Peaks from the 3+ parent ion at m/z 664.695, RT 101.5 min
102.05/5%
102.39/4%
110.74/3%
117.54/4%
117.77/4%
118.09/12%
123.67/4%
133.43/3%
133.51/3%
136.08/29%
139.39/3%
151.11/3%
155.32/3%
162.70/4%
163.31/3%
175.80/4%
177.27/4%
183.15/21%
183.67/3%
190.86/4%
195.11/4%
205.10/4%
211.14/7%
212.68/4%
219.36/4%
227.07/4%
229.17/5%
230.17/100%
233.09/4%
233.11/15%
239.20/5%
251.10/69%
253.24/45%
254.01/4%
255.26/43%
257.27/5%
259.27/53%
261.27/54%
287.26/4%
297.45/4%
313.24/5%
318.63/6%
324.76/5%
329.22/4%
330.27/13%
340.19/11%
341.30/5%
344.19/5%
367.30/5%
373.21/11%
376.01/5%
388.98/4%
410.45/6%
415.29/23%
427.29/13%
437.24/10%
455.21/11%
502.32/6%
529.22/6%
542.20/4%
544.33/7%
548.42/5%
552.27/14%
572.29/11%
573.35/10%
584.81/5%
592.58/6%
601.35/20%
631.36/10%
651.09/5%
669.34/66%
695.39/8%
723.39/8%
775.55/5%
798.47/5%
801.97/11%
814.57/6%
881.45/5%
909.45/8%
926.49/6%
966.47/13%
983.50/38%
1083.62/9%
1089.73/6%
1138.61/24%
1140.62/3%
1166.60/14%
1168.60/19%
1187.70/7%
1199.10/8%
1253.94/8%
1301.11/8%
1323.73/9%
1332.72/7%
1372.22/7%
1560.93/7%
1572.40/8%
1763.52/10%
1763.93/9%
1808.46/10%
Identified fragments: 118.09 [y1], 233.11 [y2], 572.29 [y5], 669.34 [y6], 1083.62 [y8], 723.39 [b4], 909.45 [b6], 966.47 [b7], 1323.73 [b8], 251.10 [a2], 695.39 [a4], 881.45 [a6], 340.19 [int PIE], 437.24 [int PPIE], 455.21 [int PIED], 502.32 [int SK(+229.16)G], 544.33 [int K(+229.16)GE], 552.27 [int PPIED], 601.35 [int K(+229.16)GEG], 631.36 [int SK(+229.16)GE], 102.05 [immonium E], 136.08 [immonium Y], 230.17 [cleaved tag]
Potential peptides: {"DYSK(+229.16)GEGK(+229.16)PPIEDV": "99%"}
Modifications: a TMT 6/10/11-plex tag on K4 and a TMT 6/10/11-plex tag on K8
Calculated mass: 1991.0617 Da
Matched intensity: 39%
From protein: Uncharacterized protein (MGAL_10B034270, A0A8B6H837)
Taxon: Mytilus galloprovincialis
Order taken from the database: D1-K4, G5-E6, P10-E12

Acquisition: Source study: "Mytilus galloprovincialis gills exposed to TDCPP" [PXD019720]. The sample was taken from Mytilus galloprovincialis. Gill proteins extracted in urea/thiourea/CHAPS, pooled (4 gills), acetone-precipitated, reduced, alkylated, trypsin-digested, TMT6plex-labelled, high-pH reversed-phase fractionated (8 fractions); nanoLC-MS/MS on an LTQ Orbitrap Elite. Recorded for this sample: run type: fraction series; material: gills; mixed conditions: control, solvent control (acetone) and TDCPP 10 µg/L at 7 and 28 days; extract: high pH reversed-phase peptide fraction; fraction: fraction 2. The peptides result from digestion with trypsin. The mass spectrometer was LTQ Orbitrap Elite.